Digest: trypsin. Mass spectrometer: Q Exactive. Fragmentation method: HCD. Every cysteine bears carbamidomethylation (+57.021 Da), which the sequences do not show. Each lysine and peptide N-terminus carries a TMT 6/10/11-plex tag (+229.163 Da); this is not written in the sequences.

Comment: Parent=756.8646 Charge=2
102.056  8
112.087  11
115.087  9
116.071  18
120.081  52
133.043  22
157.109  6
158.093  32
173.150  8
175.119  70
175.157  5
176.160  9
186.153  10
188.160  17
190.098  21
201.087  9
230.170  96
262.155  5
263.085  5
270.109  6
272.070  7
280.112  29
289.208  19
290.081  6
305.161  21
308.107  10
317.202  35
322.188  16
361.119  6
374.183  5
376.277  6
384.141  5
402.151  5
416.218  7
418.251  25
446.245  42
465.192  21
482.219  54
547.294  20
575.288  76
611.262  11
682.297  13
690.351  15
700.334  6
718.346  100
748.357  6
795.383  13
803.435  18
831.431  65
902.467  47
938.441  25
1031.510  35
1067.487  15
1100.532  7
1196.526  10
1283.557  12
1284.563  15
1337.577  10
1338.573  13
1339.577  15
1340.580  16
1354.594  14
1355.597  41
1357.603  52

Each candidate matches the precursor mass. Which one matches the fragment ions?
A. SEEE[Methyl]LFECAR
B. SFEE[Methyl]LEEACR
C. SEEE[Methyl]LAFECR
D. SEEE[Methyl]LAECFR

Candidate D: SEEE[Methyl]LAECFR. b and y ions matched in the spectrum: 11 for A, 3 for B, 13 for C and 16 for D.

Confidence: strong, 90%
What each peak is: 102.056 = imm(E), 112.087 = imm(R-NH3), 120.081 = imm(F), 133.043 = imm(C(cam)), 157.109 = y1-H2O, 158.093 = y1-NH3, 175.119 = y1, 201.087 = int AE, 230.170 = tag ion, 272.070 = int EC-H2O, 280.112 = int CF-CO, 289.208 = a1, 290.081 = int EC, 305.161 = y2-NH3, 308.107 = int CF, 317.202 = b1, 322.188 = y2, 361.119 = int AEC, 384.141 = int EEE[Methyl]-H2O, 402.151 = int EEE[Methyl], 418.251 = a2, 446.245 = b2, 465.192 = y3-NH3, 482.219 = y3, 547.294 = a3, 575.288 = b3, 611.262 = y4, 682.297 = y5, 690.351 = a4, 700.334 = b4-H2O, 718.346 = b4, 748.357 = precursor-NH3^2+, 795.383 = y6, 803.435 = a5, 831.431 = b5, 902.467 = b6, 938.441 = y7, 1031.510 = b7, 1067.487 = y8, 1196.526 = y9